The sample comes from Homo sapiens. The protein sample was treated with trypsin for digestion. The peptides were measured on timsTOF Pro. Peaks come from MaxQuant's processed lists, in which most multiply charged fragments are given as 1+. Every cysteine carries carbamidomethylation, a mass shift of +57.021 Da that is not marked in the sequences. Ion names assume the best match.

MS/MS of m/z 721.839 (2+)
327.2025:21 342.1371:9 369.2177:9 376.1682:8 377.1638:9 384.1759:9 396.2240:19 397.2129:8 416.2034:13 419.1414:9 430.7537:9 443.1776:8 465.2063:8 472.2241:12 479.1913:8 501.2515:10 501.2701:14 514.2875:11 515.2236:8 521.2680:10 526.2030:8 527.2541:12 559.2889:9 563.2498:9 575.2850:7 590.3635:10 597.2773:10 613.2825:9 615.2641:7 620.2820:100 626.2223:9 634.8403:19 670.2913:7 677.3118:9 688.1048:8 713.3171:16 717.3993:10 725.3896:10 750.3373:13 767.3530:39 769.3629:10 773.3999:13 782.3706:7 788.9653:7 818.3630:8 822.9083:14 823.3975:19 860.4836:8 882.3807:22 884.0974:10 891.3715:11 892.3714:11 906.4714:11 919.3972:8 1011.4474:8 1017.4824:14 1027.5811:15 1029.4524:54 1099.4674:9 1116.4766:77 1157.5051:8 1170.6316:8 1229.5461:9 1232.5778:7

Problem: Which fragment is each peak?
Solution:
376.1682,y3 +YGH
620.2820,y5 +PF
767.3530,y6 +F
384.1759,y6(2+)
882.3807,y7 +D
1029.4524,y8 +F
515.2236,y8(2+)
1116.4766,y9 +S
1229.5461,y10 +L
327.2025,b3 +VNL
823.3975,b7
1011.4474,y8-18
396.2240,b4-18
397.2129,b4-17
713.3171,p-17(2+)

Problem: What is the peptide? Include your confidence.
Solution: VNLSFDFPFYGH
Chance of being right: 99%
Also possible: none in contention

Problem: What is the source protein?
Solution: Plexin domain-containing protein 2 (PLXDC2, Q6UX71), residues 159 to 170.

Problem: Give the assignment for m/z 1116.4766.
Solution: The peak at m/z 1116.4766 is the ion y9, which here means the last 9 residues (SFDFPFYGH), charge 1+.